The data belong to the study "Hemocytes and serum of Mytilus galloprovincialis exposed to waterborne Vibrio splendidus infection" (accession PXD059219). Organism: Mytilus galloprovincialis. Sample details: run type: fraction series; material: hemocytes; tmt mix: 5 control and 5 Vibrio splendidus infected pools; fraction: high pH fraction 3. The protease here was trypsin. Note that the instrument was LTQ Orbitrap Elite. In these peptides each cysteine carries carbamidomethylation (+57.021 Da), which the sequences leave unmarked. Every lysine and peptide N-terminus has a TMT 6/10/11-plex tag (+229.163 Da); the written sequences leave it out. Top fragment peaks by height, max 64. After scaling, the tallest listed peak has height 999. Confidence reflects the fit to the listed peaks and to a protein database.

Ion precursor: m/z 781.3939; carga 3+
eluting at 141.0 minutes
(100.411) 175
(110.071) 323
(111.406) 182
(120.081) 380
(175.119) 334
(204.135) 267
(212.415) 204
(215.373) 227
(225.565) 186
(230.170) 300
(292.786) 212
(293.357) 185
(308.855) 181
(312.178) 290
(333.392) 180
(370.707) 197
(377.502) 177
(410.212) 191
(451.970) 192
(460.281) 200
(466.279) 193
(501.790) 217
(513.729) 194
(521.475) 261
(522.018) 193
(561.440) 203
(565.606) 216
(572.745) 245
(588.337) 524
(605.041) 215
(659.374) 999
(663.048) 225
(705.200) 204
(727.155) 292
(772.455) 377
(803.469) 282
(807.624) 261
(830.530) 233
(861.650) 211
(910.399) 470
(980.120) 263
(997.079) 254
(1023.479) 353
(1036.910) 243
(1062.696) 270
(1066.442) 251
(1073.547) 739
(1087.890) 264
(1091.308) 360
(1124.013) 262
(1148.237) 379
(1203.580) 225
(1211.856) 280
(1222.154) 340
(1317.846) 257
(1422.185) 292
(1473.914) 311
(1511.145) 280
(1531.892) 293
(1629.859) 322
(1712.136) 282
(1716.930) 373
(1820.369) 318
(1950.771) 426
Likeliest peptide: VMAGALEGDVFLGPDAEEHR, probability 0.90
Chemical formula: C99[13C]4H161N26[15N]O33S | Monoisotopic mass: 2341.1575 Da | Error: +1.0 ppm | Explained intensity: 29% | Cleavages seen: 9 of 19 | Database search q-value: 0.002 | Protein: Centractin (MGAL_10B091562, A0A8B6FXI7) | Location: 47-66 | Precursor neutral mass: 2341.160 Da
Annotation:
| m/z | ion |
|---|---|
| 659.374 | b5 |
| 1073.547 | b9 |
| 588.337 | b4 |
| 910.399 | y8 |
| 120.081 | imm. F |
| 772.455 | b6 |
| 1023.479 | y9 |
| 175.119 | y1 |
| 110.071 | imm. H |
| 230.170 | whole tag |
| 312.178 | y2 |
| 460.281 | b2 |